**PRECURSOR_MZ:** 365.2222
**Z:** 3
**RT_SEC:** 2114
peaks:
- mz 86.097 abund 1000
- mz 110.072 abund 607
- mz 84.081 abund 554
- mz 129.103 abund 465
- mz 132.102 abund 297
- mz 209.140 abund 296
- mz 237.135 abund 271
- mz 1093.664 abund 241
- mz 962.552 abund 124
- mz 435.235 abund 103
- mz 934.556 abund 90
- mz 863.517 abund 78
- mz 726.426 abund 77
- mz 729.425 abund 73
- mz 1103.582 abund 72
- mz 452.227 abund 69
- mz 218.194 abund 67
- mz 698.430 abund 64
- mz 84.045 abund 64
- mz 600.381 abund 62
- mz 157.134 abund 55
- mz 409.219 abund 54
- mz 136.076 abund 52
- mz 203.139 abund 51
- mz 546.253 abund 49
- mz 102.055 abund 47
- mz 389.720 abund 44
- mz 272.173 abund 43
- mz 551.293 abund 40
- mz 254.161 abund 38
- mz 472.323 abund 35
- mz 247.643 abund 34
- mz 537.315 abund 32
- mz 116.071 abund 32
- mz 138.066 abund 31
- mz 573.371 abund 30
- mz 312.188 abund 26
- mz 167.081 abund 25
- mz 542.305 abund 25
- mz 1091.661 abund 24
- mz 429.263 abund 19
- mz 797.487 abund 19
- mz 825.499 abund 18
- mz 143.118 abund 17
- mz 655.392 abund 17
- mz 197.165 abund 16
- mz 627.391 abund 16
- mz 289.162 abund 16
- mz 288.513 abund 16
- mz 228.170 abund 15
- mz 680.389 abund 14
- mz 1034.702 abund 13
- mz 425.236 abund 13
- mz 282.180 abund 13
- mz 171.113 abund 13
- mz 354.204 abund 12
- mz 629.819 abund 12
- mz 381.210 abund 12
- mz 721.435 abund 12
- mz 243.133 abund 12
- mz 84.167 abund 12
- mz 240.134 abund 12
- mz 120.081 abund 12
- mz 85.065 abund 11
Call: HVKEQRLAL 99%
Calculated mass: 1092.6404 Da
Precursor mass error: +4.0 ppm
Matched intensity: 64%
Bonds covered: 7 of 8
Protein's organism: Homo sapiens
Observed mass: 1092.645 Da
Identified fragments: 132.102 y1, 203.139 y2, 472.323 y4, 600.381 y5, 729.425 y6, 429.263 y7²⁺, 237.135 b2, 247.643 b4²⁺, 389.720 b6²⁺, 962.552 b8, 381.210 b6-NH3²⁺, 209.140 a2, 934.556 a8, 228.170 internal-VK, 542.305 internal-KEQR, 84.045 Imm-E-H2O, 84.081 Imm-K-NH3, 86.097 Imm-L/I, 102.055 Imm-E, 110.072 Imm-H

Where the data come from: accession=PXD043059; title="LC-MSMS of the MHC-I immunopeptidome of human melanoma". Taxon: Homo sapiens. Experimental condition: extract: MHC class I immunoprecipitated peptides. Undigested sample; no protease applied. Spectrometer: orbitrap.